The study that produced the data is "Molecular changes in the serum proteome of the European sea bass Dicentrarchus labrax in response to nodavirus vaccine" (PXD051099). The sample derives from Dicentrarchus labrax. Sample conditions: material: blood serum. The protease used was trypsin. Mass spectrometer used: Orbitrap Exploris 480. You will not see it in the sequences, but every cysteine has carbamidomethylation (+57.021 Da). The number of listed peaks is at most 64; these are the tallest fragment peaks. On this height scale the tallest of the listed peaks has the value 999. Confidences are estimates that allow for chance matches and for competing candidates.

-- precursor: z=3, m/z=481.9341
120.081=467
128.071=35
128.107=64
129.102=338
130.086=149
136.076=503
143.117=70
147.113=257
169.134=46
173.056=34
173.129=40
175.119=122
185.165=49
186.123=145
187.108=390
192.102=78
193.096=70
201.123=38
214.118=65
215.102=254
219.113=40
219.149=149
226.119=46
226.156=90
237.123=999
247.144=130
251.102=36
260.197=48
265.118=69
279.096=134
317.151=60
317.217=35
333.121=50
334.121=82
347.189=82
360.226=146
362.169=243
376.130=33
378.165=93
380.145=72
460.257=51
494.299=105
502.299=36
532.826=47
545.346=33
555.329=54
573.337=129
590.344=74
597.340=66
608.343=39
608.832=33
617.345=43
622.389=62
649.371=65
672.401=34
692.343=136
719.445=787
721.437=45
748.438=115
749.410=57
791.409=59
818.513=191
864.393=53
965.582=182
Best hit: TYDVFVPKFSIK (firm)
Theoretical neutral mass: 1442.7810 Da
Error: -0.3 ppm
Bond coverage: 9 of 11
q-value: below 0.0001
Protein's organism: Dicentrarchus labrax
Observed mass: 1442.780 Da
Peaks accounted for: 147.11 y1 +K, 260.20 y2 +I, 494.30 y4 +FS, 622.39 y5 +K, 719.45 y6 +P, 360.23 y6++, 818.51 y7 +V, 965.58 y8 +F, 532.83 y9++ +V, 590.34 y10++ +D, 265.12 b2 +TY, 380.15 b3 +D, 129.10 y1-H2O, 130.09 y1-NH3, 237.12 a2, 173.13 internal SI-CO, 187.11 internal DV-CO, 201.12 internal SI, 215.10 internal DV, 219.15 internal VF-CO, 226.16 internal PK, 247.14 internal VF, 251.10 internal YD-CO, 279.10 internal YD, 362.17 internal DVF, 378.17 internal YDV, 460.26 internal PKFS, 573.34 internal PKFSI, 120.08 immonium F, 136.08 immonium Y